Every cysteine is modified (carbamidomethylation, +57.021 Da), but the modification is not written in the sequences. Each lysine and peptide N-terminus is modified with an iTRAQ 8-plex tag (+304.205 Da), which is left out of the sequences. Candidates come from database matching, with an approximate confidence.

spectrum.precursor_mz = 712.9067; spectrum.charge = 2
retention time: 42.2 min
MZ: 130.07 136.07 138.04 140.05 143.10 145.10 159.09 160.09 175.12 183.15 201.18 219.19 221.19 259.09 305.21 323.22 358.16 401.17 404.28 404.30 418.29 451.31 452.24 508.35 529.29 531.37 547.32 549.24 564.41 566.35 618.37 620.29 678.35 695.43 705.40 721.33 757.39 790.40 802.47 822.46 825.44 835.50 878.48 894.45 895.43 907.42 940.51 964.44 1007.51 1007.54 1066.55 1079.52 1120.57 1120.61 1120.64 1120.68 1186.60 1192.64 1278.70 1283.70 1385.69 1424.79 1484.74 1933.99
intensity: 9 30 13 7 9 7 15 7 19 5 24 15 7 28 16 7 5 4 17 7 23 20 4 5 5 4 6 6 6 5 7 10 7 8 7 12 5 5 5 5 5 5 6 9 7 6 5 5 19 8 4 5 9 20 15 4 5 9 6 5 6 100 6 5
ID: LISEMTSLAR
Match confidence: 90%
Modifications: only the fixed ones; Bonds covered: 6 of 9; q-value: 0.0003; Source protein: Naringenin,2-oxoglutarate 3-dioxygenase (F3H, A0A0K0KCL2); Protein positions: 82-91; Neutral mass: 1423.799 Da; Order not fixed by the main ion series: S3-E4, T6-S7, L8-A9
Annotated peaks:
175.12 → y_1
547.32 → y_5
678.35 → y_6
1007.51 → y_9
418.29 → b_1
531.37 → b_2
878.48 → b_5
1066.55 → b_7
1424.79 → precursor

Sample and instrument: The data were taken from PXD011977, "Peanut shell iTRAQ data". The sample was prepared from Arachis hypogaea. The digestion used trypsin. Acquisition instrument: TripleTOF 5600.